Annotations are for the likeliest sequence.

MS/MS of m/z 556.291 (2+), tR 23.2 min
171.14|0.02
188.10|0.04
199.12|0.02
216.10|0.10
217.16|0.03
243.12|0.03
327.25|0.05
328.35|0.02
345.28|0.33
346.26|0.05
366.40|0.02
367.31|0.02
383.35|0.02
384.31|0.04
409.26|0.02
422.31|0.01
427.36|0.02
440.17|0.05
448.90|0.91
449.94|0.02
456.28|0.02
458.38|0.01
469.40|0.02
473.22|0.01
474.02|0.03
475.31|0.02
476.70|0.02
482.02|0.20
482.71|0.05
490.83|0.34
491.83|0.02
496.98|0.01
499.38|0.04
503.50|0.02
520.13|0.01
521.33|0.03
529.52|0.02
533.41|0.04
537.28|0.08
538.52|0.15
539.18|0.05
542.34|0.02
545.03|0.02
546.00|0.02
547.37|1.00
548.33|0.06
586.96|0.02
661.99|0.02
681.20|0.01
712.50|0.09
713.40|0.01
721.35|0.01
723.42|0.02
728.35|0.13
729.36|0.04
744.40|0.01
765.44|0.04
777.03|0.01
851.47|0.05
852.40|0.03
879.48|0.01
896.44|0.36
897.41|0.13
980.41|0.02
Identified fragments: 728.35 [y6], 896.44 [y8 +PA], 448.90 [y8++], 216.10 [b2 +NT], 384.31 [b4 +PA], 723.42 [b7 +PNK], 851.47 [b8 +Q], 980.41 [b9 +E], 490.83 [b9++], 243.12 [y2-H2O], 199.12 [b2-NH3], 367.31 [b4-NH3], 188.10 [a2], 547.37 [prec-H2O++], 729.36 [y6 iso1], 852.40 [b8 iso1], 897.41 [y8 iso1]
Putative peptide: NTPAPNKQEL 0.99
PTMs: none; Calculated monoisotopic mass: 1110.5669 Da; Intensity explained: 64%; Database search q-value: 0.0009; Neutral mass: 1110.567 Da; Order not shown by the fragments: N1-T2, P3-A4, P5-K7

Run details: The biological material was derived from Magallana gigas. Protease used: trypsin. Peptide fragmentation: CID. Expect fragment mass errors of up to 0.5 m/z.